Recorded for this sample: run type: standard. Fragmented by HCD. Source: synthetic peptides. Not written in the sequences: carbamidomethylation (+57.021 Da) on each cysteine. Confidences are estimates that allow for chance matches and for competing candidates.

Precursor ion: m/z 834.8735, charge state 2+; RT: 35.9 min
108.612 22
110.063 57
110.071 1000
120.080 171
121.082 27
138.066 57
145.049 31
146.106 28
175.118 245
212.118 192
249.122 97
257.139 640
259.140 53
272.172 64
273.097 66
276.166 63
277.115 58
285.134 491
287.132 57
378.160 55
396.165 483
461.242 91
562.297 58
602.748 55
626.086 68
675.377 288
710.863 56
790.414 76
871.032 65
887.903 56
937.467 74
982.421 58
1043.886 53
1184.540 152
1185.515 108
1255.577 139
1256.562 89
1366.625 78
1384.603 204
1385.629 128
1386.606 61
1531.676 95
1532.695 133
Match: HFEASCFDLTGQTR
Confidence in the match: secure, 99%
Modifications: only the fixed ones | Chemical formula: C71H105N21O24S | Calculated monoisotopic mass: 1667.7362 Da | Bonds covered: 11 of 13 | Residues whose order the peaks leave open: S5-C6, G11-Q12
Assignments:
110.071,imm(H)
120.080,imm(F)
175.118,y1
249.122,internal-FE-CO
257.139,a2
259.140,y2-NH3
276.166,y2
277.115,internal-FE
285.134,b2
287.132,internal-TGQ
396.165,b3-H2O
461.242,y4
562.297,y5
675.377,y6
790.414,y7
937.467,y8
1184.540,y10
1255.577,y11
1366.625,y12-H2O
1384.603,y12
1531.676,y13